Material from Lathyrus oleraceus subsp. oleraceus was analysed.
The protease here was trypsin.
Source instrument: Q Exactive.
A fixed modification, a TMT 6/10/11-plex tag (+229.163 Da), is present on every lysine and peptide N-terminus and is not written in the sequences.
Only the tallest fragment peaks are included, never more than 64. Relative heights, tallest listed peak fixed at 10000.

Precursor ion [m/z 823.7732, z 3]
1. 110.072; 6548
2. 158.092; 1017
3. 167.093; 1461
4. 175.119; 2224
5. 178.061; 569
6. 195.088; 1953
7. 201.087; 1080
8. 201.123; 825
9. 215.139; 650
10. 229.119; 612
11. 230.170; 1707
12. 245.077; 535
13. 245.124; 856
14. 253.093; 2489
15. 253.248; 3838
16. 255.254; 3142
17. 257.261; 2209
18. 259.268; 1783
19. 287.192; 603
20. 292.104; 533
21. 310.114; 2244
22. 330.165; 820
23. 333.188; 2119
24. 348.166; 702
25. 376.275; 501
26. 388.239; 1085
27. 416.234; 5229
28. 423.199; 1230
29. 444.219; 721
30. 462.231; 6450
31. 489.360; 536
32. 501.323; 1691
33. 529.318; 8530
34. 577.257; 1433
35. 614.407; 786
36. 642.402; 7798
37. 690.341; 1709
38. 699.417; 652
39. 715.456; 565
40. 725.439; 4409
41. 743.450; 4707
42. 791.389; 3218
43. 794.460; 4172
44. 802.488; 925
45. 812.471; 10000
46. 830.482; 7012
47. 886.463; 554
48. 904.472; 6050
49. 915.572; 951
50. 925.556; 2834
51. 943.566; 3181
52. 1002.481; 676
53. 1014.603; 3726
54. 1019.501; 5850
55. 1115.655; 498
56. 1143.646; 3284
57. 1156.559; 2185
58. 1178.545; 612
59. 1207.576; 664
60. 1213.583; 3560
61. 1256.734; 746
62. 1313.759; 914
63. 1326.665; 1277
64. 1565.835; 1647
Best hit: GEILTSLAELGHDLTLDEASR
Posterior probability: 99%
Chemical formula: C103[13C]4H178N27[15N]O38 | Precursor error: +0.7 ppm | Bonds covered: 19 of 20 | Protein: Aminopeptidase (KIW84_051242, A0A9D4WJM1) | Location: 713-733 | Neutral mass: 2468.298 Da
Marked peaks:
ion	m/z
immonium H	110.072
y1-NH3	158.092
internal GH-CO	167.093
y1	175.119
internal GH	195.088
internal AE	201.087
internal SL	201.123
internal LT	215.139
internal DL	229.119
tag ion	230.170
internal DE	245.077
y2-NH3	245.124
internal HD	253.093
b1	287.192
internal GHD	310.114
internal DLT	330.165
y3	333.188
a2	388.239
b2	416.234
internal LGHD	423.199
y4-H2O	444.219
y4	462.231
a3	501.323
b3	529.318
y5	577.257
a4	614.407
b4	642.402
y6	690.341
a5	715.456
b5-H2O	725.439
b5	743.450
y7	791.389
a6	802.488
b6-H2O	812.471
b6	830.482
y8-H2O	886.463
y8	904.472
a7	915.572
b7-H2O	925.556
b7	943.566
y9-NH3	1002.481
b8	1014.603
y9	1019.501
a9	1115.655
b9	1143.646
y10	1156.559
y11	1213.583
b10	1256.734
b11	1313.759
y12	1326.665
b13	1565.835